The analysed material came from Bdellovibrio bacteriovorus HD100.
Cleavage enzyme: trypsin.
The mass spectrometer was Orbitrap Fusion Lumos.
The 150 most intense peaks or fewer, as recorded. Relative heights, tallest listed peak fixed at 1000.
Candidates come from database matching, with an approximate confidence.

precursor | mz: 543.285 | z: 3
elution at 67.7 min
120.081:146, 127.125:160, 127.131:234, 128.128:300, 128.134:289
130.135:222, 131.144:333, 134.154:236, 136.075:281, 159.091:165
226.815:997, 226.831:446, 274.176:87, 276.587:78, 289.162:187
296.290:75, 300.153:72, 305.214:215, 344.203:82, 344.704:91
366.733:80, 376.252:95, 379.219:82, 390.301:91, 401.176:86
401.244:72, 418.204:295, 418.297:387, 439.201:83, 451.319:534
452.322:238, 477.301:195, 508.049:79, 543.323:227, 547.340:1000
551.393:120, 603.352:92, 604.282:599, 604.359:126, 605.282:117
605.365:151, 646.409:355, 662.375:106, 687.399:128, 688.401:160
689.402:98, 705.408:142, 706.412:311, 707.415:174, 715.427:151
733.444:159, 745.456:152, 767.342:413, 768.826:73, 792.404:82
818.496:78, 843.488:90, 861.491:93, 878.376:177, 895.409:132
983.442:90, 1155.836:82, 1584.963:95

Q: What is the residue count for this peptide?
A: The peptide is 10 residues long.

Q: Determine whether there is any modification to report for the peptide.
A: Affirmative: a TMTpro tag on the N-terminus.

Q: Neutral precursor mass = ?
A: (m/z − 1.00728) × 3 = 1626.833 Da.

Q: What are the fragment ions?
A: 289.162: y2 +NR, 418.204: y3 +E, 604.282: y4 +W, 767.342: y5 +Y, 895.409: y6 +Q, 418.297: b1 +[TMTpro]-I, 547.340: b2 +E, 646.409: b3 +V, 733.444: b4 +S, 861.491: b5 +Q, 401.176: y3-NH3, 878.376: y6-NH3, 439.201: y6-H2O++, 715.427: b4-H2O, 843.488: b5-H2O, 390.301: a1, 136.075: Y immonium, 159.091: W immonium, 305.214: cleaved tag, 127.125: tag reporter, 127.131: tag reporter, 128.128: tag reporter, 128.134: tag reporter, 130.135: tag reporter, 131.144: tag reporter, 134.154: tag reporter, 605.282: y4 iso1

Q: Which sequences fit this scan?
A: [TMTpro]-IEVSQYWENR (99%)

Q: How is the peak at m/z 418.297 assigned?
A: The identity of the m/z 418.297 peak is b1: the first residue (I), charge 1+.

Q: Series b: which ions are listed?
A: b1, b2, b3, b4 and b5.

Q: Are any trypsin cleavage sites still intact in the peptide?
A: No missed cleavages.